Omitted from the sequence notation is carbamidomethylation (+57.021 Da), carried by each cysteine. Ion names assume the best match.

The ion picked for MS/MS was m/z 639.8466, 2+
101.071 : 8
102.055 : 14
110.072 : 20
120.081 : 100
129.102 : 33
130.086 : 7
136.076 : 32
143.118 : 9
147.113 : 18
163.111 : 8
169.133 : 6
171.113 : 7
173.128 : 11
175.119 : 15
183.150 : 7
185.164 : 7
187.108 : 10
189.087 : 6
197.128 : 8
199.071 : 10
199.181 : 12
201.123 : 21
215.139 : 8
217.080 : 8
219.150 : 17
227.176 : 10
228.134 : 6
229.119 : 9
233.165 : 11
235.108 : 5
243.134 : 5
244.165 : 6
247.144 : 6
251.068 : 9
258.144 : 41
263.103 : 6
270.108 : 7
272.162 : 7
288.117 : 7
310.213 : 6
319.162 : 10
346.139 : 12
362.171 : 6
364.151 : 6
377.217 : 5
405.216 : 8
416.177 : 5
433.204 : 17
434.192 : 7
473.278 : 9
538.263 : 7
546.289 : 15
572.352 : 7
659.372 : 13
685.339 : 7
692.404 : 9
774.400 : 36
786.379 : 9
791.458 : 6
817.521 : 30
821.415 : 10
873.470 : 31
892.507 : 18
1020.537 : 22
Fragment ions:
147.113 y1
319.162 y3
433.204 y4
546.289 y5
659.372 y6
774.400 y7
873.470 y8
1020.537 y9
258.144 b3
405.216 b4
129.102 y1-H2O
130.086 y1-NH3
416.177 y4-NH3
377.217 a4
362.171 FVD internal
120.081 immonium F
Top candidate: SGLFVDLLNGDK picked at isotope +1 [90%]; alternatively ESAVTVLFDAVK [5%]
Another sequence also explains some of the peaks.
Formula: C57H92N14O19
Calculated monoisotopic mass: 1276.6663 Da
Explained intensity: 43%
Bonds covered: 8 of 11

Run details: Organism(s): Pocillopora acuta. The sample was digested using trypsin. How were the spectra acquired? On Q Exactive HF, using HCD.